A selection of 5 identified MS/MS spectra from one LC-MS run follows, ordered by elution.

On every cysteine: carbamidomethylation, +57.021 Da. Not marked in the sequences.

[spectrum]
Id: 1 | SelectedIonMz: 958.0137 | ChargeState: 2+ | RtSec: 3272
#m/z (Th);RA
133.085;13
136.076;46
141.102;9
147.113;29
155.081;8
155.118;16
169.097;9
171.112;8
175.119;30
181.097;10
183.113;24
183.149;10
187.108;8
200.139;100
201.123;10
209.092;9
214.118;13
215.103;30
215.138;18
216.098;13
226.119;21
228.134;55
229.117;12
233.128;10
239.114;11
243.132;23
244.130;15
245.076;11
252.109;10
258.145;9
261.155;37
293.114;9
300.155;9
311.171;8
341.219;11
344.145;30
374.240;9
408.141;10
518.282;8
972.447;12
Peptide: VDEYITHNLTLLEINK (90%)
Mods: none | Formula: C86H139N21O28 | Backbone bonds with an ion: 6 of 15
Explained peaks: 136.076 -> Y immonium, 147.113 -> y(1), 187.108 -> a(2), 215.103 -> b(2), 244.130 -> y(2)-17, 261.155 -> y(2), 344.145 -> b(3), 374.240 -> y(3), 408.141 -> DEY internal, 972.447 -> b(8)

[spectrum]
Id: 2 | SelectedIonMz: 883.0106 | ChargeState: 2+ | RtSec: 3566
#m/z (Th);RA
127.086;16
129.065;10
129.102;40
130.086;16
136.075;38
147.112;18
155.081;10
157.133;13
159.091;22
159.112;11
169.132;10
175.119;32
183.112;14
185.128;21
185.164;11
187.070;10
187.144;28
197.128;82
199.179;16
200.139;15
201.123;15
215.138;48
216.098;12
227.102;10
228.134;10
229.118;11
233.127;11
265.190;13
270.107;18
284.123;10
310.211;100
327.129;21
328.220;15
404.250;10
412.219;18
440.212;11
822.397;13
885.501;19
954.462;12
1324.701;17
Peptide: ITLLPGDGIGPEVVSVAK (90%)
Mods: none | Formula: C80H137N19O25 | Backbone bonds with an ion: 6 of 17
Explained peaks: 127.086 -> PG-28 internal, 129.102 -> y(1)-18, 130.086 -> y(1)-17, 147.112 -> y(1), 155.081 -> PG internal, 187.144 -> a(2), 197.128 -> b(2)-18, 200.139 -> y(2)-18, 201.123 -> y(2)-17, 215.138 -> b(2), 227.102 -> PE internal, 228.134 -> GIG internal, 229.118 -> EV internal, 270.107 -> PGD internal, 284.123 -> GPE internal, 310.211 -> b(3)-18, 327.129 -> PGDG internal, 328.220 -> b(3), 404.250 -> y(4), 440.212 -> PGDGI internal, 885.501 -> y(9), 1324.701 -> y(14)

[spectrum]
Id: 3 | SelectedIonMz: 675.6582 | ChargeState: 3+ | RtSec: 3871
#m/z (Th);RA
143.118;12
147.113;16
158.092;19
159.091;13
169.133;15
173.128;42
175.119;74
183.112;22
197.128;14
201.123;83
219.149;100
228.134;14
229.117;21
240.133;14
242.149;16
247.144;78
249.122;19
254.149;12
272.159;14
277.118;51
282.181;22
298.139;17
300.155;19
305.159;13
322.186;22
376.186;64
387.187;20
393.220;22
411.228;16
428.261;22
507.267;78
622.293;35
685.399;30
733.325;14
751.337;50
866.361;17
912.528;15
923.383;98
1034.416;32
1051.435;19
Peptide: VFEVSLADLQGDEDNAFR (99%)
Mods: none | Formula: C88H133N23O32 | Backbone bonds with an ion: 11 of 17
Explained peaks: 158.092 -> y(1)-17, 173.128 -> SL-28 internal, 175.119 -> y(1), 183.112 -> SL-18 internal, 201.123 -> SL internal, 219.149 -> a(2), 229.117 -> EV internal, 242.149 -> LQ internal, 247.144 -> b(2), 249.122 -> FE-28 internal, 254.149 -> SLA-18 internal, 272.159 -> SLA internal, 277.118 -> FE internal, 300.155 -> LAD internal, 305.159 -> y(2)-17, 322.186 -> y(2), 376.186 -> b(3), 387.187 -> SLAD internal, 393.220 -> y(3), 507.267 -> y(4), 622.293 -> y(5), 733.325 -> y(6)-18, 751.337 -> y(6), 866.361 -> y(7), 923.383 -> y(8), 1034.416 -> y(9)-17, 1051.435 -> y(9)

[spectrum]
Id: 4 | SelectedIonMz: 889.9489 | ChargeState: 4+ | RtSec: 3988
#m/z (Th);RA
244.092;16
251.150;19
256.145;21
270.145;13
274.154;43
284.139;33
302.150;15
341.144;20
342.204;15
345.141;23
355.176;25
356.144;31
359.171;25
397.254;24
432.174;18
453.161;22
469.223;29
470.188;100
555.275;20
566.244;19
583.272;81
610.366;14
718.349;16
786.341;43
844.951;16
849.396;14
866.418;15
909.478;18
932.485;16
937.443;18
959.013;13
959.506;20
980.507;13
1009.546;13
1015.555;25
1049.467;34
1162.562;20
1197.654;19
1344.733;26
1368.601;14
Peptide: NPEEIPWGEVGADFVVESTGVFTDKDKAAAHLK (90%)
Mods: none | Formula: C160H242N40O52 | Backbone bonds with an ion: 11 of 32
Explained peaks: 244.092 -> GAD internal, 341.144 -> b(3), 356.144 -> PEE internal, 397.254 -> y(3), 453.161 -> b(4)-17, 470.188 -> b(4), 555.275 -> a(5), 566.244 -> b(5)-17, 583.272 -> b(5), 610.366 -> y(6), 844.951 -> y(16)^2, 866.418 -> b(7), 909.478 -> y(17)^2, 959.013 -> y(18)^2, 1197.654 -> y(11), 1344.733 -> y(12)

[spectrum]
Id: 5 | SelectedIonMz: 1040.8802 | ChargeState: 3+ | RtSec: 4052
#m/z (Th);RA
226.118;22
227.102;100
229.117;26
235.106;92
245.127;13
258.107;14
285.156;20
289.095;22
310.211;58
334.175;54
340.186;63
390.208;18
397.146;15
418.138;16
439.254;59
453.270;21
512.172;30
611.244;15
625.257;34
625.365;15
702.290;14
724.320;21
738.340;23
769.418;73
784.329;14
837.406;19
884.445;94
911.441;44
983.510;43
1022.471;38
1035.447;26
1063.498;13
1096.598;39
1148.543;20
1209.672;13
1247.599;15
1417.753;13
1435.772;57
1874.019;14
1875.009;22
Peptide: YAVICQENGLVPIVEPEILVDGSHDILK (90%)
Mods: only the fixed ones | Formula: C140H226N34O44S | Backbone bonds with an ion: 12 of 27
Explained peaks: 227.102 -> EP internal, 229.117 -> VE internal, 235.106 -> b(2), 258.107 -> QE internal, 285.156 -> NGL internal, 289.095 -> CQ internal, 310.211 -> LVP internal, 334.175 -> b(3), 340.186 -> PEI internal, 397.146 -> DGSH internal, 418.138 -> CQE internal, 439.254 -> PIVE internal, 453.270 -> PEIL internal, 625.365 -> y(5), 769.418 -> y(7), 884.445 -> y(8), 983.510 -> y(9), 1035.447 -> b(9), 1096.598 -> y(10), 1148.543 -> b(10), 1209.672 -> y(11), 1247.599 -> b(11), 1417.753 -> y(13)-18, 1435.772 -> y(13), 1874.019 -> y(17), 1875.009 -> y(17) M+1

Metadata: Cleavage enzyme: trypsin. Spectra were acquired by HCD fragmentation.